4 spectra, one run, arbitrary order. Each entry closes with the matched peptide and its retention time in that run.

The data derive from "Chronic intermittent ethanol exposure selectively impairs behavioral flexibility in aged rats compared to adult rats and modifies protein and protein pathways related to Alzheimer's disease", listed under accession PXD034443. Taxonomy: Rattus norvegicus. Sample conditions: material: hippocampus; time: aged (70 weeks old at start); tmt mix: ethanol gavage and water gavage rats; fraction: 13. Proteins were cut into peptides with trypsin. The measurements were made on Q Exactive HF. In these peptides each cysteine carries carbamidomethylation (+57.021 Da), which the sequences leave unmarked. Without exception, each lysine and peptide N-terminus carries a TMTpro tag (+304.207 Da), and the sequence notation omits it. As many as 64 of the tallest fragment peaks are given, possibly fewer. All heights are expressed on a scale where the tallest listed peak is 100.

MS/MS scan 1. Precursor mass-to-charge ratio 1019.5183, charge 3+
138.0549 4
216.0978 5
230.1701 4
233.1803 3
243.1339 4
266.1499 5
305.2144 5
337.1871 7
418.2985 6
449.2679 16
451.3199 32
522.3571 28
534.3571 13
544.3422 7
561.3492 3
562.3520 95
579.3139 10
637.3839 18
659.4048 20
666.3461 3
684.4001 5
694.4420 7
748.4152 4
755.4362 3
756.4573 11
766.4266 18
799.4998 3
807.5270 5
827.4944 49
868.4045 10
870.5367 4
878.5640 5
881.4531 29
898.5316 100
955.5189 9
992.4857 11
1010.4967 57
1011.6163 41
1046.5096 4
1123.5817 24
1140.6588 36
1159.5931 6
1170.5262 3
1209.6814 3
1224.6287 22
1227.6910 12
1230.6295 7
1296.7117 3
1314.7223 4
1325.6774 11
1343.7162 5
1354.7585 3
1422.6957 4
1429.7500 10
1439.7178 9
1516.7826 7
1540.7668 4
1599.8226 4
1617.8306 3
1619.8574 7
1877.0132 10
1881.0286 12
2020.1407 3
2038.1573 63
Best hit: GSLPPAALESSDSTNTTIEDEDAK
P(correct): 99%
Assignments: 451.3199 -> y1, 522.3571 -> y2, 637.3839 -> y3, 766.4266 -> y4, 881.4531 -> y5, 1010.4967 -> y6, 1123.5817 -> y7, 1224.6287 -> y8, 1325.6774 -> y9, 1439.7178 -> y10, 1540.7668 -> y11, 449.2679 -> b2, 562.3520 -> b3, 659.4048 -> b4, 756.4573 -> b5, 827.4944 -> b6, 898.5316 -> b7, 1011.6163 -> b8, 1140.6588 -> b9, 1227.6910 -> b10, 1314.7223 -> b11, 1429.7500 -> b12, 1516.7826 -> b13, 1617.8306 -> b14, 748.4152 -> y4-H2O, 992.4857 -> y6-H2O, 1422.6957 -> y10-NH3, 544.3422 -> b3-H2O, 1209.6814 -> b10-H2O, 1296.7117 -> b11-H2O, 1599.8226 -> b14-H2O, 534.3571 -> a3, 799.4998 -> a6, 870.5367 -> a7, 216.0978 -> int TN, 243.1339 -> int LE, 266.1499 -> int PPA, 337.1871 -> int PPAA, 579.3139 -> int PPAALE, 305.2144 -> whole tag
Recorded at 66.5 min

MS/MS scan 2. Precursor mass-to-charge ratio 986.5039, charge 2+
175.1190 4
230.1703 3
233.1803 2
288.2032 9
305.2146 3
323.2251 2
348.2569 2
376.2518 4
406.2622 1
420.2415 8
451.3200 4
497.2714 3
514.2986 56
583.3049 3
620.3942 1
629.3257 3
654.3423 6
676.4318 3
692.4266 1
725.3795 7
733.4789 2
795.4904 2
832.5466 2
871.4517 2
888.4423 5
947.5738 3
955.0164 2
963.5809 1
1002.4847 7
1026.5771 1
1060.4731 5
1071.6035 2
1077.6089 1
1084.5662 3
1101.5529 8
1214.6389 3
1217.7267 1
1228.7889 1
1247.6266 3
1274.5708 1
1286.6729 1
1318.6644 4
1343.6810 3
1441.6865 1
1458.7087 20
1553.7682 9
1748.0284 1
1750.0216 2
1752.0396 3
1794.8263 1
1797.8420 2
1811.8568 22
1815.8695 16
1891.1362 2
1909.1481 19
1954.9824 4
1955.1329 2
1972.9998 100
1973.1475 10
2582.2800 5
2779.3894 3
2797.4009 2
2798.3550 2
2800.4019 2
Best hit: DYAAYNVLEDPELR
P(correct): 99%
Assignments: 175.1190 -> y1, 288.2032 -> y2, 514.2986 -> y4, 629.3257 -> y5, 871.4517 -> y7, 1084.5662 -> y9, 1247.6266 -> y10, 1318.6644 -> y11, 420.2415 -> b1, 583.3049 -> b2, 654.3423 -> b3, 725.3795 -> b4, 888.4423 -> b5, 1002.4847 -> b6, 1101.5529 -> b7, 1214.6389 -> b8, 1343.6810 -> b9, 1458.7087 -> b10, 497.2714 -> y4-NH3, 1441.6865 -> b10-NH3, 305.2146 -> whole tag
Recorded at 77.7 min

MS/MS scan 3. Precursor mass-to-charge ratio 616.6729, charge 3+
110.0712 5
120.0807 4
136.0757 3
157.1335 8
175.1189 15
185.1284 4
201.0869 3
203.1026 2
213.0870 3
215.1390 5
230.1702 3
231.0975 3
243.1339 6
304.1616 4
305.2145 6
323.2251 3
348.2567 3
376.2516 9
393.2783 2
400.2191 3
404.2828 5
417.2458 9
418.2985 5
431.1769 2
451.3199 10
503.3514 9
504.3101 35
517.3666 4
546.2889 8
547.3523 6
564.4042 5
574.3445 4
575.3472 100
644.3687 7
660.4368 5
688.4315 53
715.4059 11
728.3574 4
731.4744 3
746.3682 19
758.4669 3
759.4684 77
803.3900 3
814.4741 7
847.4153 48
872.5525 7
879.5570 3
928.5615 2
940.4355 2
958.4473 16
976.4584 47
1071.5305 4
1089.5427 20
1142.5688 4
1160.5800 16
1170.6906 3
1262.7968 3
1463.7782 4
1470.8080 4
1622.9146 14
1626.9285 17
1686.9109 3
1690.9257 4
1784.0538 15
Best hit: AQALAIETEAELER
P(correct): 99%
Assignments: 175.1189 -> y1, 304.1616 -> y2, 417.2458 -> y3, 546.2889 -> y4, 746.3682 -> y6, 847.4153 -> y7, 976.4584 -> y8, 1089.5427 -> y9, 1160.5800 -> y10, 376.2516 -> b1, 504.3101 -> b2, 575.3472 -> b3, 688.4315 -> b4, 759.4684 -> b5, 872.5525 -> b6, 400.2191 -> y3-NH3, 728.3574 -> y6-H2O, 958.4473 -> y8-H2O, 1071.5305 -> y9-H2O, 1142.5688 -> y10-H2O, 348.2567 -> a1, 547.3523 -> a3, 660.4368 -> a4, 731.4744 -> a5, 157.1335 -> int AL-CO, 185.1284 -> int AL, 201.0869 -> int EA, 203.1026 -> int ET-CO, 213.0870 -> int ET-H2O, 215.1390 -> int IE-CO, 231.0975 -> int ET, 243.1339 -> int IE, 431.1769 -> int ETEA, 305.2145 -> whole tag
Recorded at 72.8 min

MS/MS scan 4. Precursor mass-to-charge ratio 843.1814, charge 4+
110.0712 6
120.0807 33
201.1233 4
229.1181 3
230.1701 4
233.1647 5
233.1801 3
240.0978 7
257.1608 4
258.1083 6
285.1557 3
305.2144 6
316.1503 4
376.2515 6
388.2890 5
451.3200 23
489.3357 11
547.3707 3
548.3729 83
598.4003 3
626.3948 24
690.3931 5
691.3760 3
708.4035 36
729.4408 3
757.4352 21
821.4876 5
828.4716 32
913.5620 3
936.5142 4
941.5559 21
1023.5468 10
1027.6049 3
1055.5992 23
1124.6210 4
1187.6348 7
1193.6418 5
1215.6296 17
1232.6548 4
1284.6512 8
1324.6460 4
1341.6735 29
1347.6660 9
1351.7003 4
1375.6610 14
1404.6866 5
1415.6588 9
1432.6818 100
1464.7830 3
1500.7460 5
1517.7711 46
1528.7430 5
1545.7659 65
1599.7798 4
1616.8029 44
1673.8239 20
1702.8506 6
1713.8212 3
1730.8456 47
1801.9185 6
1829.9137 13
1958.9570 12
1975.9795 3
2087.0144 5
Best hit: AIHMALNCCGIAGGVEQFISDICPK
P(correct): 99%
Assignments: 451.3200 -> y1, 548.3729 -> y2, 708.4035 -> y3, 821.4876 -> y4, 936.5142 -> y5, 1023.5468 -> y6, 376.2515 -> b1, 489.3357 -> b2, 626.3948 -> b3, 757.4352 -> b4, 828.4716 -> b5, 941.5559 -> b6, 1055.5992 -> b7, 1215.6296 -> b8, 1375.6610 -> b9, 1432.6818 -> b10, 1545.7659 -> b11, 1616.8029 -> b12, 1673.8239 -> b13, 1730.8456 -> b14, 1829.9137 -> b15, 1958.9570 -> b16, 2087.0144 -> b17, 690.3931 -> y3-H2O, 691.3760 -> y3-NH3, 1415.6588 -> b10-NH3, 1528.7430 -> b11-NH3, 1599.7798 -> b12-NH3, 1713.8212 -> b14-NH3, 598.4003 -> a3, 729.4408 -> a4, 913.5620 -> a6, 1027.6049 -> a7, 1187.6348 -> a8, 1347.6660 -> a9, 1404.6866 -> a10, 1517.7711 -> a11, 1702.8506 -> a14, 1801.9185 -> a15, 201.1233 -> int IS, 229.1181 -> int VE, 240.0978 -> int EQ-H2O, 258.1083 -> int EQ, 285.1557 -> int AGGV, 316.1503 -> int ISD, 110.0712 -> imm(H), 120.0807 -> imm(F), 305.2144 -> whole tag
Recorded at 95.8 min